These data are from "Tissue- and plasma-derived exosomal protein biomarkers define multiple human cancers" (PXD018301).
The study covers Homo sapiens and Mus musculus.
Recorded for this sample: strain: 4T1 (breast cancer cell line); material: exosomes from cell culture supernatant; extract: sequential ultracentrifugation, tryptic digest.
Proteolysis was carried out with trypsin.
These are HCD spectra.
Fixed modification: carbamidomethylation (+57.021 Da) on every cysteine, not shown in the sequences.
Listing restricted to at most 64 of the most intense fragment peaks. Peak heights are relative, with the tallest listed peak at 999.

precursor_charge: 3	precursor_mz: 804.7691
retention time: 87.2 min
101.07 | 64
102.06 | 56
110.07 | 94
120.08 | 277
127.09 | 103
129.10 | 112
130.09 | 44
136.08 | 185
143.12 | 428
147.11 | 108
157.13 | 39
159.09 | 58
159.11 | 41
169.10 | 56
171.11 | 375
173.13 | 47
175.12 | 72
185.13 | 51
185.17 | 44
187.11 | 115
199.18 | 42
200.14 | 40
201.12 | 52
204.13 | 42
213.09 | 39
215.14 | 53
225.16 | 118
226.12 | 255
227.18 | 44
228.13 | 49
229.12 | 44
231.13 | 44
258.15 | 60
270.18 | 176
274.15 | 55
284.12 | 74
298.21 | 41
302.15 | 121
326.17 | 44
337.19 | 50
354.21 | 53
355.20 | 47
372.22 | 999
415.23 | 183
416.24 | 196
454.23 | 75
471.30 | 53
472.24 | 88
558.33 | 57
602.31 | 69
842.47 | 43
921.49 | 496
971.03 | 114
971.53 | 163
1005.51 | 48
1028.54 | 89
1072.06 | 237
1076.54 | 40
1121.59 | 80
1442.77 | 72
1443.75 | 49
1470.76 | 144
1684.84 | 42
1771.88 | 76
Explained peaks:
- Q immonium, 101.07
- E immonium, 102.06
- F immonium, 120.08
- y1-H2O, 129.10
- y1-NH3, 130.09
- a2, 143.12
- y1, 147.11
- internal AI-CO, 157.13
- internal VS-CO, 159.11
- internal VS-H2O, 169.10
- b2, 171.11
- internal AI, 185.13
- internal VS, 187.11
- internal PQ, 226.12
- y2-NH3, 258.15
- b3, 270.18
- internal VPE, 326.17
- y3-H2O, 354.21
- y3-NH3, 355.20
- y3, 372.22
- b5-H2O, 454.23
- y4, 471.30
- b5, 472.24
- y5, 558.33
- y16^2, 921.49
- y17^2, 971.03
- y17^2+i, 971.53
- y18^2, 1028.54
- y19^2, 1072.06
- y20^2, 1121.59
Rank 1: GLVSDVPEELRAIAEQFSVPQK
Confidence: probable, 90%
Next best: none found
Error: +6.6 ppm | Intensity explained: 66% | Bond coverage: 9 of 21